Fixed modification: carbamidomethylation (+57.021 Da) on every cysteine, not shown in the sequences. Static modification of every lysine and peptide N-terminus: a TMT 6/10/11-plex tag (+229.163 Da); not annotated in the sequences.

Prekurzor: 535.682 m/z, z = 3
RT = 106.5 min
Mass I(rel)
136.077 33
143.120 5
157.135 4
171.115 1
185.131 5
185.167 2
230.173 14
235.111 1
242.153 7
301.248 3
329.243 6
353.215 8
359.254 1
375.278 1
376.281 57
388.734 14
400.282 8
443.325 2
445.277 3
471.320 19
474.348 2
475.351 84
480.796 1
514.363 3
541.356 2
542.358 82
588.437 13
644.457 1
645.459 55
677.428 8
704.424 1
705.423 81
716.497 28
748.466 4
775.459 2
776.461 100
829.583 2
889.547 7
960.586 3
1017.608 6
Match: VAAAYAIAGIVK
Confidence: very high, 99%
Competing matches: -
Intensity explained: 95% | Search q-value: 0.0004 | Protein match: Malate dehydrogenase (Oxaloacetate-decarboxylating) (NADP(+)) (Dhaf_3085, B8G047) | Residues the ladder does not order: none
Fragment annotation:
376.281	y1 +K
475.351	y2 +V
588.437	y3 +I
645.459	y4 +G
716.497	y5 +A
829.583	y6 +I
329.243	b1 +V
400.282	b2 +A
471.320	b3 +A
542.358	b4 +A
705.423	b5 +Y
776.461	b6 +A
889.547	b7 +I
960.586	b8 +A
1017.608	b9 +G
359.254	y1-17
301.248	a1
443.325	a3
514.363	a4
677.428	a5
748.466	a6
143.120	GI-28 internal
157.135	AI-28 internal
171.115	GI internal
185.131	AI internal
235.111	AY internal
242.153	IAG internal
136.077	imm. Y
230.173	cleaved tag

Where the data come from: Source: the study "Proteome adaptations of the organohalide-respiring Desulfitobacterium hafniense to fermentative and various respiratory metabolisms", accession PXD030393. Species: Desulfitobacterium hafniense DCB-2. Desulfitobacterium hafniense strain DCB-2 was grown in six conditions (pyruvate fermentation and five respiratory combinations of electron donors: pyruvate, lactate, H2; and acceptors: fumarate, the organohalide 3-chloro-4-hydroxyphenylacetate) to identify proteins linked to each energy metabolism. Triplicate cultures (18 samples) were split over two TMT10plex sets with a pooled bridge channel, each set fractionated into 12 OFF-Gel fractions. The sample: strain: DCB-2; material: cells; extract: OFF-Gel peptide fraction; fraction: 12. Digested with trypsin. Measured on Orbitrap Fusion Lumos (HCD).